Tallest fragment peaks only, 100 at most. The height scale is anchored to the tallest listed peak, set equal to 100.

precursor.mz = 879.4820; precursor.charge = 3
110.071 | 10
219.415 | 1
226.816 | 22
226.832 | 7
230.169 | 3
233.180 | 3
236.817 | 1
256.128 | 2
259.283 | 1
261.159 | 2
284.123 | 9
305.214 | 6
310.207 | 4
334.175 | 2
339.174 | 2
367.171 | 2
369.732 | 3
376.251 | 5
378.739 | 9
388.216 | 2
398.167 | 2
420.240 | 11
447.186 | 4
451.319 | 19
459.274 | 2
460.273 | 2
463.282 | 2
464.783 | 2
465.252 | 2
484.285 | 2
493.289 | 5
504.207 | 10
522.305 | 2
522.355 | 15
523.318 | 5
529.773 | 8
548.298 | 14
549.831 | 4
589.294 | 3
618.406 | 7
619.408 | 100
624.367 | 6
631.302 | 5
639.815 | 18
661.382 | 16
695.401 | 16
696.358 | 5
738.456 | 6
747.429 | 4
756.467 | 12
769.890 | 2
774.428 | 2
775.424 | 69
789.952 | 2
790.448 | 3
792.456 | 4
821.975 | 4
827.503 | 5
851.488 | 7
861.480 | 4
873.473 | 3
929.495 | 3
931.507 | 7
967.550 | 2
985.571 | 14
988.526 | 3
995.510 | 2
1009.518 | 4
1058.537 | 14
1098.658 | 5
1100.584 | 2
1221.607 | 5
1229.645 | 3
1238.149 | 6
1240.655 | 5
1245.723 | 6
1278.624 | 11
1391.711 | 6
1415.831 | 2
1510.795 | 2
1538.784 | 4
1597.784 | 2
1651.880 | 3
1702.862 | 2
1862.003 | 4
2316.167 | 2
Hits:
1. [TMTpro]-DQLNPGEYGLFLGTAHPAK[TMTpro], 0.99
Formula: C108[13C]14H188N26[15N]4O34
Mass error: -0.5 ppm
Backbone bonds with an ion: 17 of 18
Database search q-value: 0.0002
Neutral mass: 2635.424 Da
Order not fixed by the main ion series: P5-G6
Assigned peaks: 110.071 -> H immonium, 261.159 -> internal LF, 284.123 -> internal PGE, 305.214 -> whole tag, 310.207 -> y3 2+, 334.175 -> internal YGL, 367.171 -> internal GTAH, 378.739 -> y4 2+, 398.167 -> internal NPGE, 420.240 -> b1, 447.186 -> internal PGEY, 451.319 -> y1, 464.783 -> y6 2+, 484.285 -> y7-H2O 2+, 493.289 -> y7 2+, 504.207 -> internal PGEYG, 522.355 -> y2, 548.298 -> b2, 549.831 -> y8 2+, 619.408 -> y3, 661.382 -> b3, 738.456 -> y4-H2O, 747.429 -> a4, 756.467 -> y4, 775.424 -> b4, 789.952 -> y12 2+, 790.448 -> y12 2+ M+1, 827.503 -> y5, 873.473 -> precursor-H2O 3+, 929.495 -> b6, 931.507 -> y15 2+, 985.571 -> y7, 988.526 -> y16 2+, 1009.518 -> b16 2+, 1058.537 -> b7, 1098.658 -> y8, 1100.584 -> y18-NH3 2+, 1221.607 -> b8, 1245.723 -> y9, 1278.624 -> b9, 1391.711 -> b10, 1415.831 -> y11, 1538.784 -> b11, 1862.003 -> y15

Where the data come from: The proteins underwent trypsin digestion. Instrument for these spectra: Orbitrap Fusion Lumos.